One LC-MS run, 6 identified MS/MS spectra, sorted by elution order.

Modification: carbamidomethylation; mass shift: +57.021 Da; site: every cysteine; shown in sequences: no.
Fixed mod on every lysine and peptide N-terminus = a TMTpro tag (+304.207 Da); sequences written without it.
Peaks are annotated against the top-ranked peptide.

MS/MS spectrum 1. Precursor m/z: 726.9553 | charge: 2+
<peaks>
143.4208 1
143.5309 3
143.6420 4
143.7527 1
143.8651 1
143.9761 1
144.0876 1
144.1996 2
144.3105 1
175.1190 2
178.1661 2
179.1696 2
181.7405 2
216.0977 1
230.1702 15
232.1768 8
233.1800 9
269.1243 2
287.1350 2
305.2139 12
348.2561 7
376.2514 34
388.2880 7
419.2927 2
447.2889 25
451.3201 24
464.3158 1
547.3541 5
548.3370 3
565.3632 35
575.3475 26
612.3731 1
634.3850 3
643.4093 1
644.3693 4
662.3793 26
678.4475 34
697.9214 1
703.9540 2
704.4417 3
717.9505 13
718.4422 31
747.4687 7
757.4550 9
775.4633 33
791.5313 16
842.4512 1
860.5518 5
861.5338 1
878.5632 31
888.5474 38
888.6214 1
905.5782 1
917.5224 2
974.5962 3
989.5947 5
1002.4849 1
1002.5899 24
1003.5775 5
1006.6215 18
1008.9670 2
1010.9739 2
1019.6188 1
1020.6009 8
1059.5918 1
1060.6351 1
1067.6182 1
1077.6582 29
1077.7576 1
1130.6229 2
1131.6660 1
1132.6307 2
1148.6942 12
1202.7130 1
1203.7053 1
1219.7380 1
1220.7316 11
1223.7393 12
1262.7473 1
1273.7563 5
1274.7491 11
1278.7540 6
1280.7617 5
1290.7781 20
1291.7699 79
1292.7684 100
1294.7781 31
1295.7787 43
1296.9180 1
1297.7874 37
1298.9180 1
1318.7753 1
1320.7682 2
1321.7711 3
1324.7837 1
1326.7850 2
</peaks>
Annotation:
mz,ion
216.0977,int(QS)
269.1243,int(AQS-H2O)
287.1350,int(AQS)
305.2139,whole tag
348.2561,a_1
376.2514,b_1
419.2927,a_2
447.2889,b_2
451.3201,y_1
547.3541,a_3
548.3370,y_2-NH3
565.3632,y_2
575.3475,b_3
634.3850,a_4
644.3693,b_4-H2O
662.3793,b_4
678.4475,y_3
717.9505,parent-H2O^2
718.4422,parent-NH3^2
747.4687,a_5
757.4550,b_5-H2O
775.4633,b_5
791.5313,y_4
860.5518,y_5-H2O
861.5338,y_5-NH3
878.5632,y_5
888.5474,b_6
974.5962,a_7
989.5947,y_6-NH3
1002.5899,b_7
1006.6215,y_6
1060.6351,y_7-NH3
1077.6582,y_7
Sequence: AAQSLLNK (confidence 0.99)
Mods: only the fixed ones; Theoretical neutral mass: 1451.8957 Da; Bond coverage: 7 of 7; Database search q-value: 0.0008; Measured neutral mass: 1451.896 Da

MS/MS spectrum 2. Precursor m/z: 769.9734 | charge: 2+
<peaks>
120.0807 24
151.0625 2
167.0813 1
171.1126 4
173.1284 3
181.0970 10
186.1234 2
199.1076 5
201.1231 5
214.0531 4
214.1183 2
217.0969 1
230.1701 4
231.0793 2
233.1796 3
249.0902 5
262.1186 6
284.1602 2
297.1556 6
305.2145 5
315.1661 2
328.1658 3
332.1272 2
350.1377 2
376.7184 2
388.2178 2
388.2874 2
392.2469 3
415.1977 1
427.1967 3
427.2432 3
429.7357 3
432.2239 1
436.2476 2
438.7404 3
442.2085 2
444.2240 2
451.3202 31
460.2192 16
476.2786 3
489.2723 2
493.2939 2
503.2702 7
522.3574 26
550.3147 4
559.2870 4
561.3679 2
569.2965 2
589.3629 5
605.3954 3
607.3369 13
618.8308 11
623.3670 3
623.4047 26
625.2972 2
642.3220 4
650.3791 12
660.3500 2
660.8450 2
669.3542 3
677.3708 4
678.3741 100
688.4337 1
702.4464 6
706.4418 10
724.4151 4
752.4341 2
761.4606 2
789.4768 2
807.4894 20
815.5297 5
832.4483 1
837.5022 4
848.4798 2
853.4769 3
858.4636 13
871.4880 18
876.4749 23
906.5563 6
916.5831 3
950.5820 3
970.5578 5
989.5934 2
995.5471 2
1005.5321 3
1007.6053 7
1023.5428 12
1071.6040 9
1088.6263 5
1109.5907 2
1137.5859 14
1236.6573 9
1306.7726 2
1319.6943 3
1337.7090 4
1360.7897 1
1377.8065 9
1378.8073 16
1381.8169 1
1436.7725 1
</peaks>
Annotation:
mz,ion
305.2145,whole tag
451.3202,y_1
476.2786,b_2
561.3679,a_3
589.3629,b_3
623.3670,y_3
702.4464,b_4
724.4151,y_4
761.4606,parent-NH3^2
815.5297,b_5
837.5022,y_5
916.5831,b_6
950.5820,y_6
1071.6040,b_8-NH3
1088.6263,b_8
Sequence: GNLLLTGDK (confidence 0.90)
Mods: only the fixed ones; Theoretical neutral mass: 1537.9325 Da; Bond coverage: 6 of 8; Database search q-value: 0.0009; Measured neutral mass: 1537.932 Da

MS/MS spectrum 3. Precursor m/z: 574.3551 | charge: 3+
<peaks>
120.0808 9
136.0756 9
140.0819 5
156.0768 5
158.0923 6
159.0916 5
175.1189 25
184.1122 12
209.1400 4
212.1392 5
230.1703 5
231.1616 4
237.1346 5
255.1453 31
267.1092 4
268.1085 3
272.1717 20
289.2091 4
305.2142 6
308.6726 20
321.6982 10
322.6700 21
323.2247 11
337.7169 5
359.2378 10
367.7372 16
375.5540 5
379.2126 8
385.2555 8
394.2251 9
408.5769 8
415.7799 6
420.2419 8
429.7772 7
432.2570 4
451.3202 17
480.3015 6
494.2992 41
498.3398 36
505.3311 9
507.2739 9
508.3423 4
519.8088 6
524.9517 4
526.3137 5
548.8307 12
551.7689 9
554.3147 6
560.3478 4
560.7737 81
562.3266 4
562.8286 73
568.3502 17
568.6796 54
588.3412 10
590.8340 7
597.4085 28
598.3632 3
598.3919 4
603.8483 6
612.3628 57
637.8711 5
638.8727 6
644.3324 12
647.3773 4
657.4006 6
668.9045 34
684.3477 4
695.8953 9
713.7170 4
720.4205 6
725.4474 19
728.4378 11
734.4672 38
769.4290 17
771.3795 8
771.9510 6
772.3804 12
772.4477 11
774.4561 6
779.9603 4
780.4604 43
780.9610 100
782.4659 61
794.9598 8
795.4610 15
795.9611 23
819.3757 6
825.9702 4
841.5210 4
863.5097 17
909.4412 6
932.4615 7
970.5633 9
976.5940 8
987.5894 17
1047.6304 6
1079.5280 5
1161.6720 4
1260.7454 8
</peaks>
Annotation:
mz,ion
158.0923,y_1-NH3
175.1189,y_1
209.1400,int(HV-CO)
231.1616,b_1^2
237.1346,int(HV)
255.1453,y_2-NH3
267.1092,int(EH)
272.1717,y_2
305.2142,whole tag
337.7169,b_3^2
367.7372,y_6^2
385.2555,y_3
429.7772,b_5^2
432.2570,y_7^2
494.2992,b_6^2
498.3398,y_4
554.3147,b_7-NH3^2
562.8286,b_7^2
568.3502,parent-H2O^3
568.6796,parent-NH3^3
597.4085,y_5
603.8483,b_8-NH3^2
612.3628,b_8^2
657.4006,b_3-NH3
668.9045,b_9^2
725.4474,b_10^2
728.4378,b_4-NH3
734.4672,y_6
841.5210,b_5-NH3
863.5097,y_7
970.5633,b_6-NH3
976.5940,y_8
987.5894,b_6
1047.6304,y_9
1161.6720,y_10
1260.7454,y_11
Sequence: RVNAIEHVIIPR (confidence 0.99)
Mods: only the fixed ones; Theoretical neutral mass: 1720.0433 Da; Bond coverage: 11 of 11; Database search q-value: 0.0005; Measured neutral mass: 1720.043 Da

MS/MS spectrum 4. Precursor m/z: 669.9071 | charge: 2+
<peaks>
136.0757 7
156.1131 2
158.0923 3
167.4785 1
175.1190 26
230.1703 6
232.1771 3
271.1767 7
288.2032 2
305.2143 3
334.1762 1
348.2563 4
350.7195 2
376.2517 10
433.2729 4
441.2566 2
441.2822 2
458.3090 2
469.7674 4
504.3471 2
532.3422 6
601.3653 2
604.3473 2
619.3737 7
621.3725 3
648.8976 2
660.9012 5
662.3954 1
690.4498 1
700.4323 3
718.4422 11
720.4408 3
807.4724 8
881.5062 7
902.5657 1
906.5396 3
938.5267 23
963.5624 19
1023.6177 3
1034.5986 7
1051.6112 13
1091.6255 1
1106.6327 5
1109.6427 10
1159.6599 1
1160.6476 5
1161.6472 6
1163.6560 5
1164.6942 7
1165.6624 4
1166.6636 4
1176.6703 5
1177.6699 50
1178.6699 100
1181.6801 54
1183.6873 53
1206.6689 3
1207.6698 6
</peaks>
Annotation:
mz,ion
136.0757,Y immonium
158.0923,y_1-NH3
175.1190,y_1
271.1767,y_2-NH3
288.2032,y_2
305.2143,whole tag
334.1762,int(YGI)
348.2563,a_1
376.2517,b_1
433.2729,b_2
441.2822,y_4-NH3
458.3090,y_4
504.3471,a_3
532.3422,b_3
601.3653,b_4-H2O
604.3473,y_5-NH3
619.3737,b_4
621.3725,y_5
660.9012,parent-H2O^2
690.4498,a_5
700.4323,b_5-H2O
718.4422,b_5
720.4408,y_6
807.4724,y_7
881.5062,b_6
906.5396,y_8
938.5267,b_7
963.5624,y_9
1023.6177,a_8
1051.6112,b_8
1164.6942,b_9
Sequence: AGVSVYGIIR (confidence 0.99)
Mods: only the fixed ones; Theoretical neutral mass: 1337.7992 Da; Bond coverage: 9 of 9; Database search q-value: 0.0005; Measured neutral mass: 1337.800 Da

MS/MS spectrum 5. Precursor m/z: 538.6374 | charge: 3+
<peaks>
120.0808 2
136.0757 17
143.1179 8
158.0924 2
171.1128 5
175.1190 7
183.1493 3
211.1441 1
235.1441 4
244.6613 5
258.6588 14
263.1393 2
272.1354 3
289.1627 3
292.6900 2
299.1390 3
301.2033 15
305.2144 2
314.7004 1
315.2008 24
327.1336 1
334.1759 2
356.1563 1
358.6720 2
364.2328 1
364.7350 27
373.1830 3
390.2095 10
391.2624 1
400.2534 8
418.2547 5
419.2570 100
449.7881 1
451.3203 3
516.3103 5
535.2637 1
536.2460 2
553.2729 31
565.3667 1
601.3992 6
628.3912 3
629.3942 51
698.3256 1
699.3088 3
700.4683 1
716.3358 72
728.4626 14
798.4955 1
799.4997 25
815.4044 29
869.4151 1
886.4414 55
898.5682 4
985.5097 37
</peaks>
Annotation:
mz,ion
136.0757,Y immonium
143.1179,int(VA-CO)
158.0924,y_1-NH3
171.1128,int(VA)
175.1190,y_1
183.1493,int(PL-CO)
211.1441,int(PL)
235.1441,int(VY-CO)
263.1393,int(VY)
272.1354,y_2-NH3
289.1627,y_2
299.1390,int(YY-CO)
305.2144,whole tag
327.1336,int(YY)
334.1759,int(AVY)
358.6720,y_5^2
373.1830,y_3-NH3
390.2095,y_3
391.2624,a_1
419.2570,b_1
516.3103,b_2
535.2637,y_4-H2O
536.2460,y_4-NH3
553.2729,y_4
601.3992,a_3
629.3942,b_3
698.3256,y_5-H2O
699.3088,y_5-NH3
700.4683,a_4
716.3358,y_5
728.4626,b_4
799.4997,b_5
815.4044,y_6
869.4151,y_7-NH3
886.4414,y_7
898.5682,b_6
985.5097,y_8
Sequence: NPLVAVYYTNR (confidence 0.99)
Mods: only the fixed ones; Theoretical neutral mass: 1612.8898 Da; Bond coverage: 10 of 10; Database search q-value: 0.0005; Measured neutral mass: 1612.890 Da

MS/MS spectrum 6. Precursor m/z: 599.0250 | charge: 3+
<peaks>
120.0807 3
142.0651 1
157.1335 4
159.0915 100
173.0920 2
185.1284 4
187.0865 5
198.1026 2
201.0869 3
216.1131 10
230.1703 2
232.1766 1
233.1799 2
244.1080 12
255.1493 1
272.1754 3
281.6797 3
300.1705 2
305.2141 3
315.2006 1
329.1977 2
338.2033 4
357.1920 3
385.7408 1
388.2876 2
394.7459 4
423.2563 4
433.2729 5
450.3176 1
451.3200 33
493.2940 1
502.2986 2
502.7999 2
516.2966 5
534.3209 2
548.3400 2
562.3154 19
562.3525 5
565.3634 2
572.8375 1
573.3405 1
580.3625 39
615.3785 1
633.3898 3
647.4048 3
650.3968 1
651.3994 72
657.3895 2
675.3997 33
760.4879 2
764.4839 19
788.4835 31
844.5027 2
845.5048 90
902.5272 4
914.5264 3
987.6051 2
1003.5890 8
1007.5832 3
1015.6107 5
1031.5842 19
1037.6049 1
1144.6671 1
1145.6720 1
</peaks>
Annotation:
mz,ion
157.1335,int(LA-CO)
159.0915,W immonium
173.0920,int(AE-CO)
185.1284,int(LA)
201.0869,int(AE)
216.1131,int(GW-CO)
244.1080,int(GW)
272.1754,int(WL-CO)
281.6797,y_2-H2O^2
300.1705,int(WL)
305.2141,whole tag
357.1920,int(LGW)
433.2729,b_1
451.3200,y_1
534.3209,a_2
562.3154,b_2
562.3525,y_2-H2O
580.3625,y_2
633.3898,y_3-H2O
647.4048,a_3
651.3994,y_3
657.3895,b_3-H2O
675.3997,b_3
760.4879,a_4
764.4839,y_4
788.4835,b_4
845.5048,b_5
1003.5890,a_6
1007.5832,y_6
1031.5842,b_6
1144.6671,b_7
1145.6720,b_7 M+1
Sequence: QELLGWLAEK (confidence 0.99)
Mods: only the fixed ones; Theoretical neutral mass: 1794.0537 Da; Bond coverage: 9 of 9; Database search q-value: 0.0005; Measured neutral mass: 1794.053 Da

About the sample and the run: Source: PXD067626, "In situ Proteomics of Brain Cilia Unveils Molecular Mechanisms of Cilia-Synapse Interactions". Sample organism: Mus musculus. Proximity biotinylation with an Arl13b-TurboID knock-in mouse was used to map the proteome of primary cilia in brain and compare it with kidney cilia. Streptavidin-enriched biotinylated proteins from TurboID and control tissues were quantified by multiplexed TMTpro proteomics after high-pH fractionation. Sample details: extract: streptavidin-enriched biotinylated proteins; fraction: fraction 9. Enzyme used for proteolysis: trypsin. The peptide ions were fragmented by HCD.